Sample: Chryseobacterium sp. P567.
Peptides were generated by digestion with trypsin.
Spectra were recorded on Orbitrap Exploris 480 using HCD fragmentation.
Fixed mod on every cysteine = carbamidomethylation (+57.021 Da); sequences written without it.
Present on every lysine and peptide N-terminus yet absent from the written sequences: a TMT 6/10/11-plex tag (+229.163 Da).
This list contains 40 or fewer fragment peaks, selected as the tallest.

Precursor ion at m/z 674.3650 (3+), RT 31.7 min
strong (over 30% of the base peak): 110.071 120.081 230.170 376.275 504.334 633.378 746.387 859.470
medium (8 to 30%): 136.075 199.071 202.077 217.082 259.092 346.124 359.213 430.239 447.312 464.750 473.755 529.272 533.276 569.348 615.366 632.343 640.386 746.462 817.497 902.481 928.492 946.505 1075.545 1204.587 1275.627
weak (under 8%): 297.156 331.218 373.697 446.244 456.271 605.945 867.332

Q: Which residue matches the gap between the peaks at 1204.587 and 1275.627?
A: They sit 71.040 apart, and that matches alanine (A) (residue mass 71.037).

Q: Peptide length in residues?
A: It contains 15 residues.

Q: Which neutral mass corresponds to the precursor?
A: That works out to 2020.073 Da: (m/z − 1.00728) × 3.

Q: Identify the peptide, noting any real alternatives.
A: TDSVNLSQ(deam)EAIEGAK, probability 0.99

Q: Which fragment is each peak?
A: y1 at 376.275 | y2 at 447.312 | y3 at 504.334 | y4 at 633.378 | y5 at 746.462 | y6 at 817.497 | b1 at 331.218 | b2 at 446.244 | b3 at 533.276 | b4 at 632.343 | b5 at 746.387 | b6 at 859.470 | b7 at 946.505 | b8 at 1075.545 | b9 at 1204.587 | b10 at 1275.627 | y4-18 at 615.366 | b7-18 at 928.492 | int. SQ(deam)-18 at 199.071 | int. SQ(deam) at 217.082 | int. Q(deam)E at 259.092 | int. SQ(deam)E at 346.124 | whole tag at 230.170

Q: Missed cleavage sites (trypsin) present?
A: Missed cleavages: none.

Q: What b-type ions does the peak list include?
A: b1, b2, b3, b4, b5, b6, b7, b8, b9 and b10.

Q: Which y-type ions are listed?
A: y1, y2, y3, y4, y5 and y6.